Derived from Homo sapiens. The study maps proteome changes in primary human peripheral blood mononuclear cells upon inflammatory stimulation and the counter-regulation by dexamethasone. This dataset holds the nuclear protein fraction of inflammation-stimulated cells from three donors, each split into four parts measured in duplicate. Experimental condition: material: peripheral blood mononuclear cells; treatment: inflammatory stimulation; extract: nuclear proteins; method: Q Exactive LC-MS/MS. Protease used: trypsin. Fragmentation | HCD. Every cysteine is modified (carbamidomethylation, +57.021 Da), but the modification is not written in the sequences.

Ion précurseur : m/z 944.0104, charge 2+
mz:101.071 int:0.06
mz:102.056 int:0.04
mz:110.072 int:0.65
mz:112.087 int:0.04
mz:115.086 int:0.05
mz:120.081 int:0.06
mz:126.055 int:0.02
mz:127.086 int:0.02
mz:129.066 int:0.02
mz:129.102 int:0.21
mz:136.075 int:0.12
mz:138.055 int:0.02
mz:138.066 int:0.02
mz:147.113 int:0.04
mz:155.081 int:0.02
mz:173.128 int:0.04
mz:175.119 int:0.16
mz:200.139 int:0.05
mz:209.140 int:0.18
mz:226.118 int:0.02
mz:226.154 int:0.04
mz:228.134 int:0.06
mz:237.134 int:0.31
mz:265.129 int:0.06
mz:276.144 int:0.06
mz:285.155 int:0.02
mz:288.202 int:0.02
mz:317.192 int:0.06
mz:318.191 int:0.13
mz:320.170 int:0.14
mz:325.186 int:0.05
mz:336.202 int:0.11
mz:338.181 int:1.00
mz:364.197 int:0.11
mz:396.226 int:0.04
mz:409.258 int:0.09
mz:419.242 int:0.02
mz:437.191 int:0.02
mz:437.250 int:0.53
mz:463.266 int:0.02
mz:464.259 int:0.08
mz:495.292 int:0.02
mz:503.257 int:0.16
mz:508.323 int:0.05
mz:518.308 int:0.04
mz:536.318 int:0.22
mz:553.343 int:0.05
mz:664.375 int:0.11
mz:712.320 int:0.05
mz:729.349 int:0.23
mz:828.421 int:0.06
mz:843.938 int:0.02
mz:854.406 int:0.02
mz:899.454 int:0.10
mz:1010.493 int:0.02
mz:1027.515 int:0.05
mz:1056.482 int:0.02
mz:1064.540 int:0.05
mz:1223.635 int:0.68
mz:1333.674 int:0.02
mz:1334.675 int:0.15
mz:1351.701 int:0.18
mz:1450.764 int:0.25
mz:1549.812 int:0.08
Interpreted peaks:
y1 +R: 175.119
y3 +AA: 317.192
y5 +GE: 503.257
y7 +PE: 729.349
y8 +V: 828.421
y9 +A: 899.454
y10 +Q: 1027.515
y12 +PV: 1223.635
y13 +Q: 1351.701
y14 +V: 1450.764
y15 +V: 1549.812
y16²⁺ +H: 843.938
b3 +TVH: 338.181
b4 +V: 437.250
b5 +V: 536.318
b6 +Q: 664.375
y7-NH3: 712.320
y10-NH3: 1010.493
y13-H2O: 1333.674
y13-NH3: 1334.675
b3-H2O: 320.170
b4-H2O: 419.242
b5-H2O: 518.308
a2: 173.128
a4: 409.258
a5: 508.323
int(VQ-CO): 200.139
int(VH-CO): 209.140
int(QP): 226.118
int(VQ): 228.134
int(VH): 237.134
int(VQP): 325.186
int(VHV): 336.202
int(PVQA): 396.226
int(HVVQ): 464.259
int(PVQAV): 495.292
imm(Q): 101.071
imm(E): 102.056
imm(H): 110.072
imm(R-NH3): 112.087
Match: TVHVVQPVQAVPEGEAAR (firm, 99%)
Molecular formula: C82H135N25O26
Calculated monoisotopic mass: 1886.0010 Da
Precursor mass error: +2.8 ppm
Bond coverage: 12 of 17
Source protein: ETS-related transcription factor Elf-1 (ELF1, P32519)
Organism: Homo sapiens
Residues the ladder does not order: T1-V2, P7-V8, P12-E13, G14-E15